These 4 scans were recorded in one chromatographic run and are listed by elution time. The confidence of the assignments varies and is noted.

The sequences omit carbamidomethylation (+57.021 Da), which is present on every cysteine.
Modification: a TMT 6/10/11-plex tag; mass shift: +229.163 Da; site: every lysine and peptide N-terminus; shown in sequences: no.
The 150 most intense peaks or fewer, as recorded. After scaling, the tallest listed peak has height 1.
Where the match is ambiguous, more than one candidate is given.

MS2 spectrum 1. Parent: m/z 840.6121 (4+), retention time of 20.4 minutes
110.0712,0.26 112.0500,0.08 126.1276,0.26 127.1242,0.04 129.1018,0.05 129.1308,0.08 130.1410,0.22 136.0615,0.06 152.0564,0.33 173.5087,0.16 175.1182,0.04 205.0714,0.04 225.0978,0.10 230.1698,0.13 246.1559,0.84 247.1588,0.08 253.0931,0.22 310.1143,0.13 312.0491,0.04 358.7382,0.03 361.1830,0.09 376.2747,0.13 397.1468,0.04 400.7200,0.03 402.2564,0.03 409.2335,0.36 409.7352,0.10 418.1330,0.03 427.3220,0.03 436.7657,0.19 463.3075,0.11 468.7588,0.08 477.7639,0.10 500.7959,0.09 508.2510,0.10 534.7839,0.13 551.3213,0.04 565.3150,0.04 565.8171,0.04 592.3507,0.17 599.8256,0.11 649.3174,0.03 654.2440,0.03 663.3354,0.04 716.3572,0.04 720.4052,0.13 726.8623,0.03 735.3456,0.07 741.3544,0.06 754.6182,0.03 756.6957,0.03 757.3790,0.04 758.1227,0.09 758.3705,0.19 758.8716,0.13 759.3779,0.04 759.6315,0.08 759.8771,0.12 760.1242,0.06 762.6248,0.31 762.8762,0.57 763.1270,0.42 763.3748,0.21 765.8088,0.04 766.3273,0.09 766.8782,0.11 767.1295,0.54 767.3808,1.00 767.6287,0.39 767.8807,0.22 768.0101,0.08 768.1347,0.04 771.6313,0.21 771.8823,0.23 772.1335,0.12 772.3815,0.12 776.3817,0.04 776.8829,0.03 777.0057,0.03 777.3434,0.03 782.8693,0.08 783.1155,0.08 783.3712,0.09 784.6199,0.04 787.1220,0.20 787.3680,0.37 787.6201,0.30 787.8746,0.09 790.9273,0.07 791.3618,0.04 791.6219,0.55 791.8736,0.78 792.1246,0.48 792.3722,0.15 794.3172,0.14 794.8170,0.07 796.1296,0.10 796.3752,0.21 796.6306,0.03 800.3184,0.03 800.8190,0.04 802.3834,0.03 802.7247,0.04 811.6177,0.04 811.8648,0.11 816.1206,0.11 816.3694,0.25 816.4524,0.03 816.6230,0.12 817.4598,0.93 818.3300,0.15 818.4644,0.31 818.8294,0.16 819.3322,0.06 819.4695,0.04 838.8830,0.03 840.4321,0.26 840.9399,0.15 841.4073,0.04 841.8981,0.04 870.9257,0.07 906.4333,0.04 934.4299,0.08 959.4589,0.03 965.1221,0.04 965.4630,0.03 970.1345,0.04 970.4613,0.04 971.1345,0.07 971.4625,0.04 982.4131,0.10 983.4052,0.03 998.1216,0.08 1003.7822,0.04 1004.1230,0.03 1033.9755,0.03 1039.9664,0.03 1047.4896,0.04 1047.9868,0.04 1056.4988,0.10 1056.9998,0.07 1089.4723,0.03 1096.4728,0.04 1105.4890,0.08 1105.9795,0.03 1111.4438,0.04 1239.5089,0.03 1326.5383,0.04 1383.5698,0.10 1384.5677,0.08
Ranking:
1) EKSS(ph)QES(ph)GEETGS(ph)QENHPQESK [weak]
2) EKSS(ph)QES(ph)GEET(ph)GSQENHPQESK [very weak]
3) EKS(ph)SQES(ph)GEETGS(ph)QENHPQESK [very weak]
4) EKS(ph)SQES(ph)GEET(ph)GSQENHPQESK [very weak]
Neutral mass: 3358.419 Da
Fragment matches (top candidate): y5 at 817.4598, y5++ at 409.2335, y5 M+1 at 818.4644, reporter at 126.1276, immonium H at 110.0712, prec-H3PO4++++ M+1 at 816.3694, reporter at 130.1410, b4-H3PO4++ at 436.7657, y3 at 592.3507, y4 at 720.4052, y1 at 376.2747, y7++ at 534.7839, whole tag at 230.1698, prec-H3PO4++++ M+2 at 816.6230, y2 at 463.3075, prec-H3PO4++++ at 816.1206, y6++ at 477.7639, y5++ M+1 at 409.7352, b5-H3PO4++ at 500.7959, y15-H3PO4++ at 934.4299, reporter at 129.1308, y6-H2O++ at 468.7588, b6-H3PO4++ at 565.3150, y9++ at 663.3354, b6-H3PO4++ M+1 at 565.8171, y5 M+2 at 819.4695, reporter at 127.1242, b2++ at 358.7382, b3++ at 402.2564, y5-NH3++ at 400.7200

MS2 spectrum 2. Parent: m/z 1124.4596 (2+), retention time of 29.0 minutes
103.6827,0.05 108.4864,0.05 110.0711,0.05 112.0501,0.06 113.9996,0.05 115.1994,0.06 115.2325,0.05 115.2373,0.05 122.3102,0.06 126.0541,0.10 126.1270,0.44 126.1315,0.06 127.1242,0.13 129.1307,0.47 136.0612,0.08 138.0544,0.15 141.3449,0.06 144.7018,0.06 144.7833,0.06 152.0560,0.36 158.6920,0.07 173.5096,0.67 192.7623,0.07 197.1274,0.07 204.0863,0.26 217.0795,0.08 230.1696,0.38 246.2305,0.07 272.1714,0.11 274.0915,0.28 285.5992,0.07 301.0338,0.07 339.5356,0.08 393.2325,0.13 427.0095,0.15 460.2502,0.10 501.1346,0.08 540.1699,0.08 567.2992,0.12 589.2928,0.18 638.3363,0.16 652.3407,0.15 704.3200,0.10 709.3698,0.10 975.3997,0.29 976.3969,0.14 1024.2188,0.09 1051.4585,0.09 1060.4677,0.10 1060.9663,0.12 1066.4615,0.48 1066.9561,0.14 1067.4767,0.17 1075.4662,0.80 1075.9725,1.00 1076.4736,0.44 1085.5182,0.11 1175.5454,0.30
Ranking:
1) YSSAASYTDSS(ph)DDETSPR [moderate]
2) YSSAASYTDS(ph)SDDETSPR [very weak]
Neutral mass: 2246.905 Da
Fragment matches (top candidate): prec-H3PO4++ M+1 at 1075.9725, prec-H3PO4++ at 1075.4662, reporter at 129.1307, prec-H3PO4++ M+2 at 1076.4736, reporter at 126.1270, whole tag at 230.1696, b9 at 1175.5454, y9-H3PO4 at 975.3997, y5 at 589.2928, b4 at 638.3363, y9-H3PO4 M+1 at 976.3969, b1 at 393.2325, reporter at 127.1242, b3 at 567.2992, y2 at 272.1714, y4 at 460.2502, b5 at 709.3698, y6 at 704.3200, reporter at 126.1315

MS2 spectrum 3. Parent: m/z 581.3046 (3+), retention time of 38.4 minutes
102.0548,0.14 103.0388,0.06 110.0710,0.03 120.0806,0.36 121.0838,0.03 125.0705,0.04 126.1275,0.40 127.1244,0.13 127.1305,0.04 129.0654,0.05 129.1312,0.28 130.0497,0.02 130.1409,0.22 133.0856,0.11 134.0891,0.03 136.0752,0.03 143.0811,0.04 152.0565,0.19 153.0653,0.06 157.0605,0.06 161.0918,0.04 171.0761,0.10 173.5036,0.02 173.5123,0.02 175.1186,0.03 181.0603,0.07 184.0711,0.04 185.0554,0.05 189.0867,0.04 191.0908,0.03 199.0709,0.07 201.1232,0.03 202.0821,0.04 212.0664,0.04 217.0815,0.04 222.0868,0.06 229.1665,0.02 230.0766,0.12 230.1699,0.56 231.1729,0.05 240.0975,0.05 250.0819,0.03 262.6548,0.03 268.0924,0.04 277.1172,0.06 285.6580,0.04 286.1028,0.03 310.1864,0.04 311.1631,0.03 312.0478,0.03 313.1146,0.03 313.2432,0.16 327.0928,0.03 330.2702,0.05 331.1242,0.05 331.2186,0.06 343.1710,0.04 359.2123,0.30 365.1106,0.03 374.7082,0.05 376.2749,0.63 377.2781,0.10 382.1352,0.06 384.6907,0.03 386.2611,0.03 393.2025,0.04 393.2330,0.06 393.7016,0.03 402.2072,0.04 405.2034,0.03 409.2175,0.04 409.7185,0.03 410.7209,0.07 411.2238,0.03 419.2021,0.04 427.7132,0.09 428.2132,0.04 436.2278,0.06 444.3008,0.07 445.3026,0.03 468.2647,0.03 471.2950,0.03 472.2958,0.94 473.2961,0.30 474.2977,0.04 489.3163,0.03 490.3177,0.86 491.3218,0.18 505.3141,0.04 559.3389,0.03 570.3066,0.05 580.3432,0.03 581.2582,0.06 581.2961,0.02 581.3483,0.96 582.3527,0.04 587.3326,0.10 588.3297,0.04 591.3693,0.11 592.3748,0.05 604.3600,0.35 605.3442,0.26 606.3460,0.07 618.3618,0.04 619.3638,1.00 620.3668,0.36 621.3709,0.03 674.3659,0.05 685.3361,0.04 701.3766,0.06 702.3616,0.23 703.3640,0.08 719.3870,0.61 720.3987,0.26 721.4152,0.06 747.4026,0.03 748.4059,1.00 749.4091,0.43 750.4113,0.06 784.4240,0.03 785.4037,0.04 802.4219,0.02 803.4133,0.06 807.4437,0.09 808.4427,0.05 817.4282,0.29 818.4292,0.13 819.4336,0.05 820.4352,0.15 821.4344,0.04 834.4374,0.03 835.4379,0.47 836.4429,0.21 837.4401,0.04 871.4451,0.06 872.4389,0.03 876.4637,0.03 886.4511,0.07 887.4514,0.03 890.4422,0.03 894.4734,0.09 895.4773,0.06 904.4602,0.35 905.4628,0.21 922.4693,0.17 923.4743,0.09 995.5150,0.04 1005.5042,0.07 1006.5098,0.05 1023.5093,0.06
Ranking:
1) ELFESSTN(deam)NNK [weak]
2) ELFESSTNN(deam)NK [weak]
Neutral mass: 1740.892 Da
Fragment matches (top candidate): b3 at 619.3638, b4 at 748.4059, b2 at 472.2958, y2 at 490.3177, y1 at 376.2749, y4 at 719.3870, whole tag at 230.1699, b5 at 835.4379, b4 M+1 at 749.4091, reporter at 126.1275, immonium F at 120.0806, b3 M+1 at 620.3668, y3 at 604.3600, b6-H2O at 904.4602, b1 at 359.2123, b2 M+1 at 473.2961, b5-H2O at 817.4282, reporter at 129.1312, y4-NH3 at 702.3616, reporter at 130.1409, b6-H2O M+1 at 905.4628, b5 M+1 at 836.4429, y2 M+1 at 491.3218, b6 at 922.4693, y5 at 820.4352, immonium E at 102.0548, reporter at 127.1244, b5-H2O M+1 at 818.4292, internal-N(deam)N at 230.0766, a3 at 591.3693, y1 M+1 at 377.2781, internal-ST-H2O at 171.0761, y3-NH3 at 587.3326, a5 at 807.4437, a6 at 894.4734, b6 M+1 at 923.4743, y4-NH3 M+1 at 703.3640, b7-H2O at 1005.5042, internal-ES-H2O at 199.0709, y5++ at 410.7209, a2 at 444.3008, b4 M+2 at 750.4113, a1 at 331.2186, b7 at 1023.5093, y4-H2O at 701.3766, internal-FE at 277.1172, a6 M+1 at 895.4773, y5-NH3 at 803.4133, a3 M+1 at 592.3748, a5 M+1 at 808.4427, b5-H2O M+2 at 819.4336, internal-TN(deam)N at 331.1242, whole tag M+1 at 231.1729, b7-H2O M+1 at 1006.5098, b2 M+2 at 474.2977, internal-ES at 217.0815, internal-ST at 189.0867, y5 M+1 at 821.4344, reporter at 127.1305, b5 M+2 at 837.4401, internal-N(deam)N-CO at 202.0821, y5-NH3++ at 402.2072, internal-ST-CO at 161.0918, b3 M+2 at 621.3709, y6-NH3 at 890.4422, a2 M+1 at 445.3026, immonium F M+1 at 121.0838, internal-TN(deam)N-H2O at 313.1146, y5++ M+1 at 411.2238, y5-H2O at 802.4219

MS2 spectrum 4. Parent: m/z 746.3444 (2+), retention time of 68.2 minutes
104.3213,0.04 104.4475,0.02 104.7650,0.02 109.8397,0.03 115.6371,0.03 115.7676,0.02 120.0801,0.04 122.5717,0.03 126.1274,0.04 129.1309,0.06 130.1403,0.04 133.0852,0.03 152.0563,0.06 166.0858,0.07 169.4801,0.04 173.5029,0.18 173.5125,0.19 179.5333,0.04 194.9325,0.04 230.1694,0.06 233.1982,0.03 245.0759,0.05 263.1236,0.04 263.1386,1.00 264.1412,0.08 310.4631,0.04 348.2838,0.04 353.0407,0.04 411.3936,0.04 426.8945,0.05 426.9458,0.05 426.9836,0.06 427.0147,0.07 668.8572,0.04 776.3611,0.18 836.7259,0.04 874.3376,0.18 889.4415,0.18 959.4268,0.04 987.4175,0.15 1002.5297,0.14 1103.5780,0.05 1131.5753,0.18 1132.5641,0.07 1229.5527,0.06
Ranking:
1) SSSTS(ph)DILEPF [weak]
2) SSS(ph)TSDILEPF [very weak]
3) SSST(ph)SDILEPF [very weak]
4) SS(ph)STSDILEPF [very weak]
Neutral mass: 1490.674 Da
Fragment matches (top candidate): y2 at 263.1386, b9-H3PO4 at 1131.5753, b7-H3PO4 at 889.4415, b6-H3PO4 at 776.3611, b6 at 874.3376, b7 at 987.4175, b8-H3PO4 at 1002.5297, y2 M+1 at 264.1412, y1 at 166.0858, whole tag at 230.1694, reporter at 129.1309, b9 at 1229.5527, a7 at 959.4268, immonium F at 120.0801, reporter at 130.1403, reporter at 126.1274

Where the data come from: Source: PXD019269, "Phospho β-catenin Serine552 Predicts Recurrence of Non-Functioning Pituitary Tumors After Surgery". Sampled organism(s): Homo sapiens. Sample conditions: material: pituitary tumour tissue; clinical group: non-functioning pituitary tumour; extract: TiO2 phosphopeptide enrichment; tmt channels: non-invasive/non-recurrent (126), invasive (127, 129), recurrent (130); fraction: bRPLC fraction 5. Digestion enzyme: trypsin. Note that the data were acquired on LTQ Orbitrap with HCD fragmentation.